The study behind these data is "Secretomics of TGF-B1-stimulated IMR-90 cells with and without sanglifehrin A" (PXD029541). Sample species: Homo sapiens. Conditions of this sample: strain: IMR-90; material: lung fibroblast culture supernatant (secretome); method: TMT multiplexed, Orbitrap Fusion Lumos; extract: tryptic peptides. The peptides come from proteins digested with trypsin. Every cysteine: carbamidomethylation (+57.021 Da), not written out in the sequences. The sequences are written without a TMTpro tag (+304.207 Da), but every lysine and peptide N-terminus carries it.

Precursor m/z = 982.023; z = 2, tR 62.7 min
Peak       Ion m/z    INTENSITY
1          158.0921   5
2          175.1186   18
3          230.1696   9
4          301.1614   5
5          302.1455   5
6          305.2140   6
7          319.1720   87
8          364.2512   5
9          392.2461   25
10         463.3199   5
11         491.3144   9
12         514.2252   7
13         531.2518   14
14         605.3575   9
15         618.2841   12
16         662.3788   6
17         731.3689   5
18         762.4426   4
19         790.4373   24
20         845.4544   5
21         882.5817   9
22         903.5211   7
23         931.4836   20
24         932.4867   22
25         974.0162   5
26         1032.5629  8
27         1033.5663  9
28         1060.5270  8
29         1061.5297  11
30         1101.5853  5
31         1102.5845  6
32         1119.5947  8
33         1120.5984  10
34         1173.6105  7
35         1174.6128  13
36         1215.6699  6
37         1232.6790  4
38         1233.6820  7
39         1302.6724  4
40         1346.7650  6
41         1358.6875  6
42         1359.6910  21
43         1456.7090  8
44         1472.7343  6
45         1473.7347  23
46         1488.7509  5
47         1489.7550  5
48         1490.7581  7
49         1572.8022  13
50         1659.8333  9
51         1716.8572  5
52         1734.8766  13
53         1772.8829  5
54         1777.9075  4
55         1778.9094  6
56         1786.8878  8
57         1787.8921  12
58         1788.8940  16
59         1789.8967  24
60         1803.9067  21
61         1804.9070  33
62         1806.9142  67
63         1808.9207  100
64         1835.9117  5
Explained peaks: {"175.1186": "y1", "319.1720": "y3", "531.2518": "y5", "618.2841": "y6", "731.3689": "y7", "931.4836": "y9", "1060.5270": "y10", "1173.6105": "y11", "1358.6875": "y13", "1472.7343": "y14", "392.2461": "b1", "491.3144": "b2", "605.3575": "b3", "662.3788": "b4", "790.4373": "b5", "903.5211": "b6", "1032.5629": "b7", "1119.5947": "b8", "1232.6790": "b9", "158.0921": "y1-17", "301.1614": "y3-18", "302.1455": "y3-17", "514.2252": "y5-17", "1101.5853": "b8-18", "364.2512": "a1", "463.3199": "a2", "762.4426": "a5", "305.2140": "whole tag", "932.4867": "y9 iso1", "1033.5663": "b7 iso1", "1102.5845": "b8-18 iso1", "1120.5984": "b8 iso1"}
Top candidate: SVNGQIESLISPDGSR
Conf.: very high
Mods: only the fixed ones; Backbone bonds with an ion: 13 of 15; Protein: Collagen alpha-1(III) chain (COL3A1, P02461); Protein's organism: Homo sapiens